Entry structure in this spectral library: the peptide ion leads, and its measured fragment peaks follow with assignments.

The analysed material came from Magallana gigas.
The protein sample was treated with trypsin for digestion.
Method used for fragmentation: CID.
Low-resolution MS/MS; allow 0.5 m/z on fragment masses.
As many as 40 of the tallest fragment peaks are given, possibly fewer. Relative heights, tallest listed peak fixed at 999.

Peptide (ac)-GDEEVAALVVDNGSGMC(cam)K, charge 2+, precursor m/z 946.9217
473.18  112 (b4) | 495.25  195 (y4) |
572.27  138 (b5) | 582.23  117 (y5) |
639.26  188 (y6) | 643.19  394 (b6) |
644.18  98 (b6 isotope) | 714.21  645 (b7) |
715.24  157 (b7 isotope) | 753.25  203 (y7) |
827.36  691 (b8) | 828.32  239 (b8 isotope) |
851.29  130 (y8-NH3) | 867.04  124 |
868.27  558 (y8) | 869.24  185 (y8 isotope) |
899.50  135 | 926.39  999 (b9) |
927.40  448 (b9 isotope) | 929.16  435 |
936.73  197 | 937.98  284 (prec-H2O++) |
967.35  743 (y9) | 968.35  354 (y9 isotope) |
975.32  104 | 1025.40  534 (b10) |
1026.45  235 (b10 isotope) | 1049.37  148 (y10-NH3) |
1066.35  405 (y10) | 1067.39  248 (y10 isotope) |
1090.26  195 | 1179.43  248 (y11) |
1180.50  137 (y11 isotope) | 1250.50  148 (y12) |
1311.53  110 (b13) | 1321.49  113 (y13) |
1398.56  112 (b14) | 1399.59  125 |
1586.58  123 (b16) | 1587.69  143 (b16 isotope)
Certainty: secure

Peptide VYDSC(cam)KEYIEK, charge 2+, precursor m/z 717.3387
235.20  135 (a2) | 431.27  142 |
528.75  418 (y8++) | 552.20  289 (y4) |
560.36  211 | 577.56  133 |
586.21  631 (y9++) | 586.85  301 |
610.18  150 | 641.50  113 |
659.19  292 | 660.54  103 |
667.99  766 (y10++) | 673.36  188 |
681.39  199 (y5) | 682.37  220 |
684.96  241 | 688.44  142 |
698.46  106 | 699.49  836 |
700.40  304 | 705.11  137 |
708.51  999 (prec-H2O++) | 775.44  537 |
776.47  214 | 809.45  139 (y6) |
874.53  270 | 882.37  235 (b7) |
969.47  214 (y7) | 1003.50  221 |
1045.37  110 (b8) | 1056.54  311 (y8) |
1057.42  139 (y8 isotope) | 1158.53  286 (b9) |
1159.45  124 (b9 isotope) | 1171.59  460 (y9) |
1172.48  246 (y9 isotope) | 1220.66  104 |
1287.47  285 (b10) | 1288.63  222 (b10 isotope)
Certainty: probable